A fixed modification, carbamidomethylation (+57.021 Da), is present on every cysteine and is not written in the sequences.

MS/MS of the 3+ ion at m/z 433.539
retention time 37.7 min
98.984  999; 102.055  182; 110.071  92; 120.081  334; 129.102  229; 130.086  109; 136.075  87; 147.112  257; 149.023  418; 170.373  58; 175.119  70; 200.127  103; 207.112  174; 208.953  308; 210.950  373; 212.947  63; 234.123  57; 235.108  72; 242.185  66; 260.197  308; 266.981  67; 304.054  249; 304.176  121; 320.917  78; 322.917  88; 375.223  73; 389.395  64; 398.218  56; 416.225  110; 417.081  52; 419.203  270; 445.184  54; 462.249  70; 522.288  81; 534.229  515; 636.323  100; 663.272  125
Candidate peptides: {"RFDDENFDLK": "high, 99%"}
Monoisotopic mass: 1297.5939 Da; Share of listed intensity explained: 41%; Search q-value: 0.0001; Source protein: Peptidyl-prolyl cis-trans isomerase (TGME49_221210, S8F7V1); Protein positions: 96-105; Measured neutral mass: 1297.595 Da
Identified fragments:
102.06 imm. E
120.08 imm. F
129.10 y1-H2O
130.09 y1-NH3
147.11 y1
242.19 y2-H2O
260.20 y2
304.18 b2
375.22 y3
419.20 b3
522.29 y4
534.23 b4
663.27 b5

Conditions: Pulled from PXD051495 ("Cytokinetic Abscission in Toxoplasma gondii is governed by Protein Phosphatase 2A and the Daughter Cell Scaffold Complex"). The sample is from Toxoplasma gondii. The protease used was trypsin. Instrument used: Q Exactive HF.